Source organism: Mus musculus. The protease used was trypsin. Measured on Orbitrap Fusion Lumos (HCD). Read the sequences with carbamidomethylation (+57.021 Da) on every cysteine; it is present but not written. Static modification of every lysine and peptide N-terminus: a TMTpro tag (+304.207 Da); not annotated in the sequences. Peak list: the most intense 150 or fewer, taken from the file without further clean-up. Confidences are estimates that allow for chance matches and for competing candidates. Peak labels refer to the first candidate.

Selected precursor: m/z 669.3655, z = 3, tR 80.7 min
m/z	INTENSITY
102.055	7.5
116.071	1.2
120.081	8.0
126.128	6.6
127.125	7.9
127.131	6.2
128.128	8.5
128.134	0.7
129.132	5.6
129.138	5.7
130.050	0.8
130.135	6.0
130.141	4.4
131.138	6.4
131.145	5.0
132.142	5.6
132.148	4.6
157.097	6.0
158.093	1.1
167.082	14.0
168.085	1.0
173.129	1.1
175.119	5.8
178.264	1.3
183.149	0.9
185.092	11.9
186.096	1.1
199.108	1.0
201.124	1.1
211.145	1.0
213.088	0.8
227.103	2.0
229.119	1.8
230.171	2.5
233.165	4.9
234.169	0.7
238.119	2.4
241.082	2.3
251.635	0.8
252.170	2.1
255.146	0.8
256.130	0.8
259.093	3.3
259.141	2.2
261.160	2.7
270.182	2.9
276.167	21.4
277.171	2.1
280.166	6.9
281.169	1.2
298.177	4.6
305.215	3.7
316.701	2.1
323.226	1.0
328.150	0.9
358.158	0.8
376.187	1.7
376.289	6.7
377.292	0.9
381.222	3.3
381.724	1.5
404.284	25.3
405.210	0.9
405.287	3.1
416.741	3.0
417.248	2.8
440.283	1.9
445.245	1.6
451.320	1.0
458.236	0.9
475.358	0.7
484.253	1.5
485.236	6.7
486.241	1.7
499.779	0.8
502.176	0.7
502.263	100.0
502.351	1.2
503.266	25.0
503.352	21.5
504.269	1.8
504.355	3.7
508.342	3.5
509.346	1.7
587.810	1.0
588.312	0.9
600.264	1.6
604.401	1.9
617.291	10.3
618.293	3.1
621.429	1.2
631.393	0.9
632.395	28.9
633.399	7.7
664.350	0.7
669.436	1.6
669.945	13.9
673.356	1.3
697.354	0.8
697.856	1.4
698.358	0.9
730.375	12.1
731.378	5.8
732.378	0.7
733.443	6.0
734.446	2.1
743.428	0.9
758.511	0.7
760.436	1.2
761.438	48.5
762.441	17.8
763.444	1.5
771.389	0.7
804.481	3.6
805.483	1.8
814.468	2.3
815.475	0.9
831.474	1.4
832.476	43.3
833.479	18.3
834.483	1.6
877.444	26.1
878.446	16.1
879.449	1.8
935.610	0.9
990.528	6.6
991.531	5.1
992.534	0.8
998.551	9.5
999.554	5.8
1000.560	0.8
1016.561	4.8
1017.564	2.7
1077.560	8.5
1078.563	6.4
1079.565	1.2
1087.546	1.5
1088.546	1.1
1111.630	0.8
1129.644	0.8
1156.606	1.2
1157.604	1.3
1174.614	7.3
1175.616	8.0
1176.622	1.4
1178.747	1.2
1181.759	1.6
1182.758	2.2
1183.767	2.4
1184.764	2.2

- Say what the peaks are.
  175.119 -> y1, 276.167 -> y2, 405.210 -> y3, 502.263 -> y4, 251.635 -> y4 2+, 617.291 -> y5, 730.375 -> y6, 877.444 -> y7, 990.528 -> y8, 1077.560 -> y9, 1174.614 -> y10, 587.810 -> y10 2+, 404.284 -> b1, 503.352 -> b2, 632.395 -> b3, 761.438 -> b4, 832.476 -> b5, 1016.561 -> b7, 1129.644 -> b8, 158.093 -> y1-NH3, 259.141 -> y2-NH3, 484.253 -> y4-H2O, 485.236 -> y4-NH3, 600.264 -> y5-NH3, 1156.606 -> y10-H2O, 743.428 -> b4-H2O, 814.468 -> b5-H2O, 998.551 -> b7-H2O, 1111.630 -> b8-H2O, 376.289 -> a1, 475.358 -> a2, 604.401 -> a3, 733.443 -> a4, 804.481 -> a5, 157.097 -> internal PS-CO, 167.082 -> internal PS-H2O, 173.129 -> internal SI-CO, 185.092 -> internal PS, 199.108 -> internal PE-CO, 201.124 -> internal SI, 213.088 -> internal DP, 227.103 -> internal PE, 229.119 -> internal VE, 233.165 -> internal IF-CO, 238.119 -> internal APS-H2O, 241.082 -> internal EE-H2O, 256.130 -> internal APS, 259.093 -> internal EE, 261.160 -> internal IF, 280.166 -> internal PSI-H2O, 298.177 -> internal PSI, 328.150 -> internal PET, 376.187 -> internal FLD, 445.245 -> internal PSIF, 673.356 -> internal PSIFLD, 102.055 -> imm. E, 120.081 -> imm. F, 305.215 -> whole tag, 126.128 -> reporter, 127.125 -> reporter, 127.131 -> reporter, 128.128 -> reporter, 128.134 -> reporter, 129.132 -> reporter, 129.138 -> reporter, 130.135 -> reporter, 130.141 -> reporter, 131.138 -> reporter, 131.145 -> reporter, 132.142 -> reporter, 132.148 -> reporter, 168.085 -> internal PS-H2O iso1, 186.096 -> internal PS iso1, 234.169 -> internal IF-CO iso1, 277.171 -> y2 iso1, 281.169 -> internal PSI-H2O iso1, 377.292 -> a1 iso1, 405.287 -> b1 iso1, 486.241 -> y4-NH3 iso1, 503.266 -> y4 iso1, 504.269 -> y4 iso2, 504.355 -> b2 iso1, 588.312 -> y10 2+ iso1, 618.293 -> y5 iso1, 633.399 -> b3 iso1, 731.378 -> y6 iso1, 732.378 -> y6 iso2, 734.446 -> a4 iso1, 762.441 -> b4 iso1, 763.444 -> b4 iso2, 805.483 -> a5 iso1, 815.475 -> b5-H2O iso1, 833.479 -> b5 iso1, 834.483 -> b5 iso2, 878.446 -> y7 iso1, 879.449 -> y7 iso2, 991.531 -> y8 iso1, 992.534 -> y8 iso2, 999.554 -> b7-H2O iso1, 1000.560 -> b7-H2O iso2, 1017.564 -> b7 iso1, 1078.563 -> y9 iso1, 1079.565 -> y9 iso2, 1157.604 -> y10-H2O iso1, 1175.616 -> y10 iso1, 1176.622 -> y10 iso2

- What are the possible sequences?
  1) VVEEAPSIFLDPETR	99%

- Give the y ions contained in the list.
  y1, y2, y3, y4, y5, y6, y7, y8, y9 and y10.

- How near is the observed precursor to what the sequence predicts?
  Theoretical m/z = 669.3637, thus error = +2.7 ppm.